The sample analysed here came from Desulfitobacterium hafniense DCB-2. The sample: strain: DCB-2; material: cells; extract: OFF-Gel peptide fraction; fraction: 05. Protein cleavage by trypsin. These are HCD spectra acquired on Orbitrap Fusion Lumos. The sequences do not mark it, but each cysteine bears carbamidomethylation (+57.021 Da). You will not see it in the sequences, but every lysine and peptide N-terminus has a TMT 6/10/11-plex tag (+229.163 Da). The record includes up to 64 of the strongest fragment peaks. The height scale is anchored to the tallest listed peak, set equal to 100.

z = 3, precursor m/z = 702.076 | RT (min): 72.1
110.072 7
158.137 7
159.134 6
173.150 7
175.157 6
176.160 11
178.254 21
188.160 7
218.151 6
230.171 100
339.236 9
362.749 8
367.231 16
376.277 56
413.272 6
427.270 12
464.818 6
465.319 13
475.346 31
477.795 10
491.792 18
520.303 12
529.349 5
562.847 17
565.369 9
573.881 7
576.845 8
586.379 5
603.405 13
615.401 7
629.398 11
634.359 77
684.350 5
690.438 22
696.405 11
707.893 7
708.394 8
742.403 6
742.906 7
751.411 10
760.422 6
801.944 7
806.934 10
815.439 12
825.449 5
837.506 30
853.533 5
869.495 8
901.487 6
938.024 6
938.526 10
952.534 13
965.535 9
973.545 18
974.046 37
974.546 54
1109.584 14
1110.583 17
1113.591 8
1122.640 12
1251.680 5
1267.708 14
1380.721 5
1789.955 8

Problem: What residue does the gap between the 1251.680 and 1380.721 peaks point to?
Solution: The gap equals 129.041 and corresponds to glutamate (E), which has a residue mass of 129.043.

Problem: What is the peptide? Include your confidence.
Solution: HKEEGLDFSQVK - confident

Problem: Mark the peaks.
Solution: 376.28: y(1), 475.35: y(2), 603.41: y(3), 690.44: y(4), 837.51: y(5), 952.53: y(6), 1122.64: y(8), 1251.68: y(9), 1380.72: y(10), 869.50: y(11) 2+, 367.23: b(1), 362.75: b(2) 2+, 853.53: b(3), 427.27: b(3) 2+, 491.79: b(4) 2+, 520.30: b(5) 2+, 576.85: b(6) 2+, 1267.71: b(7), 634.36: b(7) 2+, 707.89: b(8) 2+, 751.41: b(9) 2+, 815.44: b(10) 2+, 586.38: y(3)-NH3, 742.40: b(9)-H2O 2+, 339.24: a(1), 696.41: precursor-NH3 3+, 110.07: imm H, 230.17: cleaved tag, 708.39: b(8) 2+ isotope, 742.91: b(9)-H2O 2+ isotope

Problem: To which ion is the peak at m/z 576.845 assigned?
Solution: That peak, m/z 576.845, is b(6) 2+: the first 6 residues (HKEEGL), charge 2+.

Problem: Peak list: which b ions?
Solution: b1, b2, b3, b4, b5, b6, b7, b8, b9 and b10.